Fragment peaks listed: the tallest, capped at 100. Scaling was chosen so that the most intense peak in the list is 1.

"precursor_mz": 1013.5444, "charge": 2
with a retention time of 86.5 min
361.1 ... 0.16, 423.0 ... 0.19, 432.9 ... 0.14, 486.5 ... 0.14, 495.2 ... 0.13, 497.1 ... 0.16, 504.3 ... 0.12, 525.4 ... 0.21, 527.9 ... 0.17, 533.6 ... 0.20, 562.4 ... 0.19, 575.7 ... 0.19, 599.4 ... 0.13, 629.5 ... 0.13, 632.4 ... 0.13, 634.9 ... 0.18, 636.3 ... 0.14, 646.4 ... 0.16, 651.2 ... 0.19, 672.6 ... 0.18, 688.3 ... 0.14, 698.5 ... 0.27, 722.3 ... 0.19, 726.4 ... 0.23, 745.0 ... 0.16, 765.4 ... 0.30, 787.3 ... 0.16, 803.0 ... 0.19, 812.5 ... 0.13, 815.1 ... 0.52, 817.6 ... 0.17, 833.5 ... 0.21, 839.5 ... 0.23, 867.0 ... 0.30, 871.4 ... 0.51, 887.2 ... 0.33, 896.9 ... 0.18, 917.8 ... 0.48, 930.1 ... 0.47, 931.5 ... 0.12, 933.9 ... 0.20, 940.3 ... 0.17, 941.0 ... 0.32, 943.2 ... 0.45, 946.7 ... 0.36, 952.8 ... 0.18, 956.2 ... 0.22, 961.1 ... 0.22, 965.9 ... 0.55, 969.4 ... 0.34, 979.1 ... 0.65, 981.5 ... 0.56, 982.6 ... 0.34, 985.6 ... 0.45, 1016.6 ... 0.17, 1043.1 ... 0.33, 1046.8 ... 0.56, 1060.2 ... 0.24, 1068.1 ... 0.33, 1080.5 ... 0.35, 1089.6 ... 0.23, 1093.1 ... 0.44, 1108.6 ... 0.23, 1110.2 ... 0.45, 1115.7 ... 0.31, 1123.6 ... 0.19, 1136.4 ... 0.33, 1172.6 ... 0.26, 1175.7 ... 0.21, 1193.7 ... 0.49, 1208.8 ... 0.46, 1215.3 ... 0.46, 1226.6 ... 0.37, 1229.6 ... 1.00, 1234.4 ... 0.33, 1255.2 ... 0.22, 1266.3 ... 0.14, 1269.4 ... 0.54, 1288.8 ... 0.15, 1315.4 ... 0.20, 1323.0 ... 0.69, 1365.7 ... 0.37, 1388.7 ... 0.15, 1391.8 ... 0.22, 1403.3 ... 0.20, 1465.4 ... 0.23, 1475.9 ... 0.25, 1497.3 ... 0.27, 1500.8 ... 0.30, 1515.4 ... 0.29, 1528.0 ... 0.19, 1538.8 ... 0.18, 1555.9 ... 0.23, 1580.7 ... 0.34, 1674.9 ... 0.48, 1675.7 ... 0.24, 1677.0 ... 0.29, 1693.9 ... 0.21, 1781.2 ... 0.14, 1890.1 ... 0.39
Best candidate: [+27.9949]-TVFGVTTVLTMTTLSISAR
Probability correct: 25%
Other candidates: TVFGVTT[+27.9949]VLTMTTLSISAR (prob. 5%); TVFGVT[+27.9949]TVLTMTTLSISAR (prob. 5%); something else (prob. 65%)
Assignments (first sequence): a5 504.3; y6 646.4; b8 833.5; b9 946.7; y10 1080.5; y11-H2O 1175.7; y11 1193.7; b14-H2O 1475.9; b15 1580.7; b16 1693.9

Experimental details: Species listed for the study: Mus musculus and Rattus norvegicus. Brain or neuron membrane fractions solubilized in CL-91, affinity-purified, run briefly on SDS-PAGE, lanes cut in two sections, in-gel trypsin digest; nanoLC C18, acetic acid/acetonitrile gradient, Orbitrap Elite (CID top10) or Q Exactive HF-X (HCD top25), positive mode. Proteins were cut into peptides with trypsin. Fragment m/z values are accurate only to about 0.5.